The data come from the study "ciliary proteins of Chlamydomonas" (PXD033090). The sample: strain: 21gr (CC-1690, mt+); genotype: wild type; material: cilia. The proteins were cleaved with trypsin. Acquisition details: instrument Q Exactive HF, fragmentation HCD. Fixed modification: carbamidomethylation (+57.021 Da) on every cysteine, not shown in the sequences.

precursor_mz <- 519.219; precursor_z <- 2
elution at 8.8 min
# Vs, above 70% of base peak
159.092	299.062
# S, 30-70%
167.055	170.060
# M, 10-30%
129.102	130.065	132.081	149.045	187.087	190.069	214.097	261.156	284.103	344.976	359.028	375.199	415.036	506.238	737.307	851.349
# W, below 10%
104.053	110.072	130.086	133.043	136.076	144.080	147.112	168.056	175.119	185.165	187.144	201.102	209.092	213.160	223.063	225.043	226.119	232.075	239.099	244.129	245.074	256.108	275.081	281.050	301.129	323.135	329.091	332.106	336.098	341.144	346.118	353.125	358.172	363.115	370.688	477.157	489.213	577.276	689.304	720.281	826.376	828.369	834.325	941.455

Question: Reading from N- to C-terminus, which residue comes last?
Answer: Lysine, i.e. K.

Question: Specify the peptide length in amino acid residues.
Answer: Residue count: 8.

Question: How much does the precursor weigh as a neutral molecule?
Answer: Taking the proton mass 1.00728 off the m/z and then multiplying by 2 gives 1036.423 Da.

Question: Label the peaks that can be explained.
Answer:
* 147.112 = y1
* 261.156 = y2
* 375.199 = y3
* 506.238 = y4
* 577.276 = y5
* 737.307 = y6
* 851.349 = y7
* 301.129 = b2
* 129.102 = y1-H2O
* 130.086 = y1-NH3
* 244.129 = y2-NH3
* 358.172 = y3-NH3
* 489.213 = y4-NH3
* 720.281 = y6-NH3
* 834.325 = y7-NH3
* 284.103 = b2-NH3
* 346.118 = int NCA
* 363.115 = int CAM
* 477.157 = int NCAM
* 104.053 = imm. M
* 133.043 = imm. C(cam)
* 159.092 = imm. W

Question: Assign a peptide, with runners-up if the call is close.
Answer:
1) WNCAMNNK | confident